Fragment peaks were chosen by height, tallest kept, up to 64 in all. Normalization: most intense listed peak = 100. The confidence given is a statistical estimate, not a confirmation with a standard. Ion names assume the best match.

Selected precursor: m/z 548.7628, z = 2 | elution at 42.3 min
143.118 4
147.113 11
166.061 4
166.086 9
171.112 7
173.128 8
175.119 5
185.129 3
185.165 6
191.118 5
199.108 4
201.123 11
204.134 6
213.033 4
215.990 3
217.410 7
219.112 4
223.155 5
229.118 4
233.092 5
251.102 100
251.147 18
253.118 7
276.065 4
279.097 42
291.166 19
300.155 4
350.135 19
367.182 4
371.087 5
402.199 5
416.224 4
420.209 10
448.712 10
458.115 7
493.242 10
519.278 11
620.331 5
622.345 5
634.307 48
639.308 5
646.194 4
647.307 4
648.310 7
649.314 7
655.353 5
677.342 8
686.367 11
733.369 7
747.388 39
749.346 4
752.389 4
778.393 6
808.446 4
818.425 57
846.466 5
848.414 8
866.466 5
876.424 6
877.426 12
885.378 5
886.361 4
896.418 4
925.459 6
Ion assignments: 147.113 = y1+; 204.134 = y2+; 291.166 = y3+; 420.209 = y4+; 519.278 = y5+; 634.307 = y6+; 747.388 = y7+; 818.425 = y8+; 279.097 = b2+; 350.135 = b3+; 402.199 = y4-H2O+; 251.102 = a2+; 185.129 = internal AL; 201.123 = internal LD-CO; 229.118 = internal LD; 300.155 = internal ALD
Candidate peptides:
1) DYALDVESGK, confident
Monoisotopic mass: 1095.5084 Da
Error: +2.4 ppm
Intensity explained: 57%
Cleavages seen: 8 of 9
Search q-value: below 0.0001
Protein match: Signal recognition particle subunit SRP68 (SRP68, A0A3Q1LNK7)
Organism: Bos taurus
Precursor neutral mass: 1095.511 Da

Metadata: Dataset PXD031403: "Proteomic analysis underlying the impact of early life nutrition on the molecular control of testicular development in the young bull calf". In terms of species, the sample is from Bos taurus. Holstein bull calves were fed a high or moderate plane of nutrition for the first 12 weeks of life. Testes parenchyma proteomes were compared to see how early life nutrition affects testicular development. Recorded for this sample: material: testes parenchyma. The sample was digested using trypsin. Instrument: Q Exactive, HCD.